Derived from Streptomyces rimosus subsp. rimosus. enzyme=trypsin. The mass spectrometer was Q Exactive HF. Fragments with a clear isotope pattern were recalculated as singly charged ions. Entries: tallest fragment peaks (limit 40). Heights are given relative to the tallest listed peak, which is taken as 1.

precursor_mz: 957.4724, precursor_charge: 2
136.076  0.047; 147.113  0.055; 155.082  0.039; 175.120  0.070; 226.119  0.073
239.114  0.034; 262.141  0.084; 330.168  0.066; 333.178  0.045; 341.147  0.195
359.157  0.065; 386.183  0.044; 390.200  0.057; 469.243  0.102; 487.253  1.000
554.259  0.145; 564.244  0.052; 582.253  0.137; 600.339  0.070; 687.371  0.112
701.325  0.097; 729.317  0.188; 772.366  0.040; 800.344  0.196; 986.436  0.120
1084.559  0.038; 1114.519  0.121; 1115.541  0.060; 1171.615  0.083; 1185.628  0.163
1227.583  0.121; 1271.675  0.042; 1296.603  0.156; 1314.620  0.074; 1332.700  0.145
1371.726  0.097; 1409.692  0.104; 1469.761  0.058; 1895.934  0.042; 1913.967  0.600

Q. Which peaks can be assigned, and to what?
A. 147.113 y1 +K | 262.141 y2 +D | 333.178 y3 +A | 390.200 y4 +G | 487.253 y5 +P | 600.339 y6 +L | 687.371 y7 +S | 1185.628 y11 | 1332.700 y12 +F | 1469.761 y13 +H | 582.253 b5 | 729.317 b6 +F | 986.436 b8 +AW | 1227.583 b10 +QL | 1314.620 b11 +S | 469.243 y5-H2O | 564.244 b5-H2O | 1296.603 b11-H2O | 1409.692 b12-H2O | 554.259 a5 | 701.325 a6 | 155.082 internal PG | 226.119 internal PGA | 239.114 internal TH | 341.147 internal PGAD | 386.183 internal THF

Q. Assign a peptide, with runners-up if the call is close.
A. LDDTHFAWQLSLPGADK
Est. probability: 99%

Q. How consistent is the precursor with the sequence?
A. The error is -0.9 ppm relative to the theoretical m/z of 957.4732.

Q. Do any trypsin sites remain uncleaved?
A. No missed sites.

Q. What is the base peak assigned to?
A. Identity of m/z 487.253: y5 - the last 5 residues (PGADK), charge 1+.

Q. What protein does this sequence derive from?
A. Polyketide cyclase / dehydrase and lipid transport (SRIMR7_39305, A0ABY3ZFH0), residues 41 to 57.